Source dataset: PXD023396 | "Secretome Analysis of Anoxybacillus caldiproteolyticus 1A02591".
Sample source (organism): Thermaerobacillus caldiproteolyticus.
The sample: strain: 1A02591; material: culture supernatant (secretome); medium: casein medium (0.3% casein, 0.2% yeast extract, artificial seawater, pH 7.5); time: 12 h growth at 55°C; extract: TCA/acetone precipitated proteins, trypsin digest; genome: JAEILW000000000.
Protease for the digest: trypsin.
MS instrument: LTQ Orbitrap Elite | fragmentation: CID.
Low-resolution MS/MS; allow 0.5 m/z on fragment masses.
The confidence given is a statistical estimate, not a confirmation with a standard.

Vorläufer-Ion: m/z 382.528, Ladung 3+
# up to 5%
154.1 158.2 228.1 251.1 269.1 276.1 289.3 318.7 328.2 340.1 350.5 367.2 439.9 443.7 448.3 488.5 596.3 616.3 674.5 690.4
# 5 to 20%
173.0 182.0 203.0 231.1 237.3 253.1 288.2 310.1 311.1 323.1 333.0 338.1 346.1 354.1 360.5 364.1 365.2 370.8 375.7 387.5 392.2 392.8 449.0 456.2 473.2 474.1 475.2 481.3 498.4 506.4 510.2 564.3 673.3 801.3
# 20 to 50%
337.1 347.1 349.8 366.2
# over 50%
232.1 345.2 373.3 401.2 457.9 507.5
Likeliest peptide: LHSGDYQIGR
P(correct): 98%
Modifications: none
Theoretical neutral mass: 1144.5625 Da
Matched intensity: 46%
Backbone bonds with an ion: 5 of 9
Source protein: Oligopeptide transport system substrate-binding protein (HNR31_001697, A0A7W0BXU7)
Residues: 437-446
Protein's organism: Thermaerobacillus caldiproteolyticus
Peaks accounted for: 173.0 y3 2+; 232.1 y2; 251.1 b2; 318.7 y5 2+; 337.1 b6 2+; 345.2 y3; 392.2 b7-H2O 2+; 401.2 b7 2+; 448.3 y8 2+; 456.2 y4-NH3; 457.9 b8 2+; 473.2 y4; 510.2 b5; 673.3 b6; 674.5 b6 13C; 801.3 b7